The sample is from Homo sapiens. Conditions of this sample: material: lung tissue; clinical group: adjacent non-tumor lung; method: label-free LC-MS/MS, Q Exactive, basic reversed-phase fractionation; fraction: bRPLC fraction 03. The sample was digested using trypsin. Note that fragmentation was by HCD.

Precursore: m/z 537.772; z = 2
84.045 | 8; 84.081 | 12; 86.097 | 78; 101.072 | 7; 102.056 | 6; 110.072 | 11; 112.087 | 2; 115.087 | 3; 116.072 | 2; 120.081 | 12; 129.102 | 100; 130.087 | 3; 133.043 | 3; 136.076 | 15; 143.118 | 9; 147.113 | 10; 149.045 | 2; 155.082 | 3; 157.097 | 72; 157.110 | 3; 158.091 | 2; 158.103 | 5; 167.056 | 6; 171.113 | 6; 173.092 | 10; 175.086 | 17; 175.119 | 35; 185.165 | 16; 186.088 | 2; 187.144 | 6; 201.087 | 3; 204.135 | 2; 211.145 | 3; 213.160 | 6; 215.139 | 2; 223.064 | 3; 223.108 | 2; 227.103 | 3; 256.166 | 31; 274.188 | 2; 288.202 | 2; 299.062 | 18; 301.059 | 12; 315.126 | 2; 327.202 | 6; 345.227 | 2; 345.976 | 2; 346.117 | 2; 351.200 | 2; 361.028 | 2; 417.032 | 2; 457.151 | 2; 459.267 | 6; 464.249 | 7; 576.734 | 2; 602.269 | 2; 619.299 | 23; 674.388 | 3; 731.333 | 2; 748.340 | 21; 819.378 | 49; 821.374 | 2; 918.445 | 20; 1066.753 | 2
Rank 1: [Carbamyl]-IVAEC[Carbamidomethyl]NAVR (secure)
PTMs: carbamylation on the N-terminus and carbamidomethylation on C5; Monoisotopic mass: 1073.5288 Da; Explained intensity: 71%; Bonds covered: 8 of 8
Marked peaks: {"a1": 129.102, "Imm-L/I": 86.097, "b1": 157.097, "y7": 819.378, "y1": 175.119, "b2": 256.166, "y5": 619.299, "y6": 748.340, "y8": 918.445, "internal AE-CO": 173.092, "internal VA-CO": 143.118, "Imm-E-H2O": 84.045, "Imm-E": 102.056, "y4": 459.267, "b3": 327.202, "internal VA": 171.113, "b1 M+1": 158.103, "y1-H2O": 157.110, "internal AE": 201.087, "Imm-C(cam)": 133.043, "y1-NH3": 158.091, "internal C[Carbamidomethyl]NA": 346.117, "Imm-R-NH3": 112.087, "y5-NH3": 602.269, "internal NA": 186.088, "y2": 274.188, "y3": 345.227}